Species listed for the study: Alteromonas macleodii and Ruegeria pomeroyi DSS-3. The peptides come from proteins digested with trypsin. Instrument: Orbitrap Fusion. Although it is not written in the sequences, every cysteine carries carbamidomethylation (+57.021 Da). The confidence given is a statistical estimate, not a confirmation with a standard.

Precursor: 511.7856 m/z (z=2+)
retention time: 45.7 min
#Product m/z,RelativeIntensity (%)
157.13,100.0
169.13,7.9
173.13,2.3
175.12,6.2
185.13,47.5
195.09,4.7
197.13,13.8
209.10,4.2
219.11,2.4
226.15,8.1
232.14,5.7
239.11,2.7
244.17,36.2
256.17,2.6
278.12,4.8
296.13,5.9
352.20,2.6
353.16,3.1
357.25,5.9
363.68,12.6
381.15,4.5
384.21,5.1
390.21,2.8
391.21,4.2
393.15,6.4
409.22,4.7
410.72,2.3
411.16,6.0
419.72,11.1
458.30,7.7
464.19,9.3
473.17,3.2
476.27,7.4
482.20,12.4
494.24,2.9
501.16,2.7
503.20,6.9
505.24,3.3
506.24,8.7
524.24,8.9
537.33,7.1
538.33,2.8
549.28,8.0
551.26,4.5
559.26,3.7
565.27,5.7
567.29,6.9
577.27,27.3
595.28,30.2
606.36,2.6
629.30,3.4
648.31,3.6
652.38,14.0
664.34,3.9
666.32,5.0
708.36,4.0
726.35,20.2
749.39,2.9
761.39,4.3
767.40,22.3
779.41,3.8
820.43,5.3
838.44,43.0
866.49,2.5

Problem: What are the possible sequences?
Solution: ALADGHTLPK [confident]

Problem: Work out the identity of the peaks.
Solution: 157.13 [a2] | 185.13 [b2] | 195.09 [internal GH] | 226.15 [y2-18] | 239.11 [internal HT] | 244.17 [y2] | 256.17 [b3] | 278.12 [internal GHT-18] | 296.13 [internal GHT] | 352.20 [internal HTL] | 357.25 [y3] | 381.15 [internal ADGH] | 384.21 [y7^2+] | 409.22 [internal GHTL] | 410.72 [y8-18^2+] | 411.16 [internal DGHT] | 419.72 [y8^2+] | 458.30 [y4] | 476.27 [y9^2+] | 565.27 [b6] | 648.31 [b7-18] | 652.38 [y6] | 666.32 [b7] | 749.39 [y7-18] | 761.39 [b8-18] | 767.40 [y7] | 779.41 [b8] | 820.43 [y8-18] | 838.44 [y8]

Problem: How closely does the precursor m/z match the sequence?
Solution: Error +1.0 ppm vs. calculated m/z 511.7851.